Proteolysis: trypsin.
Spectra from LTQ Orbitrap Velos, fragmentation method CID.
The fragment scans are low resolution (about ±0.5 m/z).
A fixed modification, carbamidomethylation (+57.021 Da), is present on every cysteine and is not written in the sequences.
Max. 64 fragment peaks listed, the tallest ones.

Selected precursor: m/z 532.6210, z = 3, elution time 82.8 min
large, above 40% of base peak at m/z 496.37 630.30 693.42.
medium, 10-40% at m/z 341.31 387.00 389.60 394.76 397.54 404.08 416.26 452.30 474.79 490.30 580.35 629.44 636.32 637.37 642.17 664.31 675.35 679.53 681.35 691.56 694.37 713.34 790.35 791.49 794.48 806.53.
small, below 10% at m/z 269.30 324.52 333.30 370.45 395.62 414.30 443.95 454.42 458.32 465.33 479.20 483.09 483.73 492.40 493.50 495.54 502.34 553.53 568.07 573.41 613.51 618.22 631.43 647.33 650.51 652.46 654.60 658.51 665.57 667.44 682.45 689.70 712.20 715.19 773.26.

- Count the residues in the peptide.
  14 amino acid residues.

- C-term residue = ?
  Lysine, written K.

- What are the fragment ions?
  - 269.30: y2 +NK[Label:13C(6)15N(2)]
- 416.26: y3 +M[Oxidation]
- 630.30: y5 +TL
- 790.35: y6 +C
- 452.30: y7++ +L
- 479.20: b5
- 580.35: b6 +T
- 693.42: b7 +I
- 806.53: b8 +L
- 483.73: b9++ +C
- 664.31: b12++ +TLM[Oxidation]
- 631.43: y5 M+1
- 694.37: b7 M+1
- 791.49: y6 M+1

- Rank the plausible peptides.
  GLK[Label:13C(6)15N(2)]DGTILCTLM[Oxidation]NK[Label:13C(6)15N(2)]
ID confidence: near certain
Alternatives: none close

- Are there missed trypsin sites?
  No.

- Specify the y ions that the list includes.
  y2, y3, y5, y6 and y7.